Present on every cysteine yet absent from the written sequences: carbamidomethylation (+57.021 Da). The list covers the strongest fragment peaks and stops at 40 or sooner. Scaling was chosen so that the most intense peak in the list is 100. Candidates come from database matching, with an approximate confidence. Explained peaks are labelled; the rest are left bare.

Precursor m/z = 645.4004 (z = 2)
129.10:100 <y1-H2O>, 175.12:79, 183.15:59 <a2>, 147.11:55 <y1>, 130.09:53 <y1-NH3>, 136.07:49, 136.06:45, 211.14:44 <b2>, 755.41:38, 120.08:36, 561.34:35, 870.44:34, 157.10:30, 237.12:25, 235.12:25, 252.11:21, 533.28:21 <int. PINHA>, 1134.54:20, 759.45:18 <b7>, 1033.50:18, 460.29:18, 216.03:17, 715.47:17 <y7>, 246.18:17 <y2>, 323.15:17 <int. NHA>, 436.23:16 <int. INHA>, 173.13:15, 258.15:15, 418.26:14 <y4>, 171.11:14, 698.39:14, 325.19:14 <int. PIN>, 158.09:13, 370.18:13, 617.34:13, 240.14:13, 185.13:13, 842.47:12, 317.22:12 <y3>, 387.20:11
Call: IPINHALLTAVK
Probability correct: 0.99
PTMs: none; Calculated mass: 1288.7867 Da; Precursor mass error: -0.4 ppm; Cleavages seen: 7 of 11; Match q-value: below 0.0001; From protein: Bifunctional chorismate mutase/prephenate dehydratase (pheA, B4EUX1); Species: Proteus mirabilis; Observed mass: 1288.786 Da

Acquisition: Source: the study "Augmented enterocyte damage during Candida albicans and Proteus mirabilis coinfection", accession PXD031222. Species in the dataset: Candida albicans and Proteus mirabilis HI4320. Sample details: strain: HI4320; medium: KBM cell culture medium; treatment: none (unconditioned medium); time: 5 h. Cleavage enzyme: trypsin. The mass spectrometer used for acquisition was Q Exactive HF.